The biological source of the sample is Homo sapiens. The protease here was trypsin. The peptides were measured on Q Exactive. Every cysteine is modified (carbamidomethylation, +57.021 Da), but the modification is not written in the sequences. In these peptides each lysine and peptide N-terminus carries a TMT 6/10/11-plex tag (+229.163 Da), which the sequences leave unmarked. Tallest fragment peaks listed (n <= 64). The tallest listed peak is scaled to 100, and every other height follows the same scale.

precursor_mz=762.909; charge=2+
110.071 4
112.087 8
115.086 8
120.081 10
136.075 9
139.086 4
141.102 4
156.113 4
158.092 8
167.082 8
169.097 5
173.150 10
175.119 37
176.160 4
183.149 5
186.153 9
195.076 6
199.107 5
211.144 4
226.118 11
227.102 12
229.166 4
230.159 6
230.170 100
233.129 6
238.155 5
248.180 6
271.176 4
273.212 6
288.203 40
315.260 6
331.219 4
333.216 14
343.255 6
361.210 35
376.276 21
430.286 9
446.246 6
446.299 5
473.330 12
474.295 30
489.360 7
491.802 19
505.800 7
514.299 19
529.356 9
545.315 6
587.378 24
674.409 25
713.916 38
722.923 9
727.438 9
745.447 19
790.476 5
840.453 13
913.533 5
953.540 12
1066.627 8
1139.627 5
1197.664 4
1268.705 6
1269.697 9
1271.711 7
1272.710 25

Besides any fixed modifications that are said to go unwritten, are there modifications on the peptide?
Yes, list phosphorylation on S7.

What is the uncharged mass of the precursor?
1523.803 Da, where the mass equals 2 times (m/z − 1.00728).

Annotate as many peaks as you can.
175.119: y1 | 288.203: y2 | 514.299: y4 | 361.210: b1 | 474.295: b2 | 587.378: b3 | 674.409: b4 | 745.447: b5 | 158.092: y1-NH3 | 271.176: y2-NH3 | 840.453: y8-H3PO4 | 953.540: y9-H3PO4 | 1066.627: y10-H3PO4 | 727.438: b5-H2O | 913.533: b7-H3PO4 | 1139.627: b9-H3PO4 | 333.216: a1 | 446.299: a2 | 713.916: parent-H3PO4^2 | 199.107: int. PE-CO | 227.102: int. PE | 112.087: immonium R-NH3 | 230.170: tag ion

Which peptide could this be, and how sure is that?
MLISAVS(+79.97)PEIR [99%]

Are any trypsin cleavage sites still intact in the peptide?
There are none.

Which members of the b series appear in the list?
b1, b2, b3, b4 and b5.

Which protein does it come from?
Transcription factor E2F8 (E2F8, A0AVK6), residues 65 to 75.

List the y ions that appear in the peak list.
y1, y2 and y4.